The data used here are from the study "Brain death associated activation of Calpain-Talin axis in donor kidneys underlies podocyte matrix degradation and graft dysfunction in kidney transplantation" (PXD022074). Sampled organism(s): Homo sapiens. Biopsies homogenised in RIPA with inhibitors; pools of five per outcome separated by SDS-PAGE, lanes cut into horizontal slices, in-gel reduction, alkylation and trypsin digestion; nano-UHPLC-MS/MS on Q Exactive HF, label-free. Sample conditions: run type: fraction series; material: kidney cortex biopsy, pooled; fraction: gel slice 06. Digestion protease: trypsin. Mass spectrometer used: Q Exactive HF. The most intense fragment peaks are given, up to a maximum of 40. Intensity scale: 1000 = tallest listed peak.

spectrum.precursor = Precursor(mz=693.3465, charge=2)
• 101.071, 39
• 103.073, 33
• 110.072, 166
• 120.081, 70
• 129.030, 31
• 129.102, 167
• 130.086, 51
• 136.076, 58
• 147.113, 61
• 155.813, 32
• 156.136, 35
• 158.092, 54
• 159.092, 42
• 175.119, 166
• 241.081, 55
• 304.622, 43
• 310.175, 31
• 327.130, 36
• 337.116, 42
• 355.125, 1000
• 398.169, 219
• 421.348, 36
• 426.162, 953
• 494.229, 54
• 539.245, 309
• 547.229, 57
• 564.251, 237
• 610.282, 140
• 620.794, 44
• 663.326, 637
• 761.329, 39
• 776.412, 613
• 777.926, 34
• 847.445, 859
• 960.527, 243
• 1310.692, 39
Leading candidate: [Gln->pyro-Glu]-QENALAIVNSGMR
ID confidence: near certain, 99%
Alternative assignments: nothing close
Theoretical neutral mass: 1384.6769 Da
Mass error: +1.1 ppm
Share of listed intensity explained: 84%
Bonds covered: 8 of 12
Organism: Homo sapiens
Neutral mass: 1384.678 Da
Residues whose order the peaks leave open: Q1-E2, N9-M12
Annotated peaks:
101.071: imm Q
158.092: y1-NH3
175.119: y1
241.081: b2
327.130: a3
337.116: b3-H2O
355.125: b3
398.169: a4
426.162: b4
539.245: b5
547.229: y5-NH3
564.251: y5
610.282: b6
663.326: y6
776.412: y7
847.445: y8
960.527: y9